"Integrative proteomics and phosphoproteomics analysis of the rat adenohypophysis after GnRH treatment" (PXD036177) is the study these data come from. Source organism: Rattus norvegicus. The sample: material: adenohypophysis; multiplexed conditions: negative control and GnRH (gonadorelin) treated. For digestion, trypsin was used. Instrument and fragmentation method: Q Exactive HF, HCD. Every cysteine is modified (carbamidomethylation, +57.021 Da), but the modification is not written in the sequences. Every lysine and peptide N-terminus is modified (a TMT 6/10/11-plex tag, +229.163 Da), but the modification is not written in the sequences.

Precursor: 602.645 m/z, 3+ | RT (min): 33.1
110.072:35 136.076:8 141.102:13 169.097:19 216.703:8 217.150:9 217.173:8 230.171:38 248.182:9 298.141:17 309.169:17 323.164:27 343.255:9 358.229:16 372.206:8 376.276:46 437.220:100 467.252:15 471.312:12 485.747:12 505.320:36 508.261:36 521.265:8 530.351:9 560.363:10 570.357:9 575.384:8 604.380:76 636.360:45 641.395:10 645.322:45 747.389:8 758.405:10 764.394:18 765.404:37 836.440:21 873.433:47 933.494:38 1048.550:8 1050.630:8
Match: YDHLDPAEMEK [0.99]
Mods: only the fixed ones
Intensity explained: 73%
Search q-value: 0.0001
From protein: Heat shock 70 kDa protein 4L (Hspa4l, F7F2F3)
Position in protein: 905-915
Explained peaks: y1 +K (376.28) | y2 +E (505.32) | y3 +M (636.36) | y4 +E (765.40) | y5 +A (836.44) | y6 +P (933.49) | y6^2+ (467.25) | b2 +YD (508.26) | b3 +H (645.32) | b3^2+ (323.16) | b4 +L (758.41) | b5 +D (873.43) | b5^2+ (437.22) | b6^2+ +P (485.75) | b7^2+ +A (521.27) | y4-H2O (747.39) | int(PA-CO) (141.10) | int(PA) (169.10) | int(PAE) (298.14) | immonium H (110.07) | immonium Y (136.08) | cleaved tag (230.17)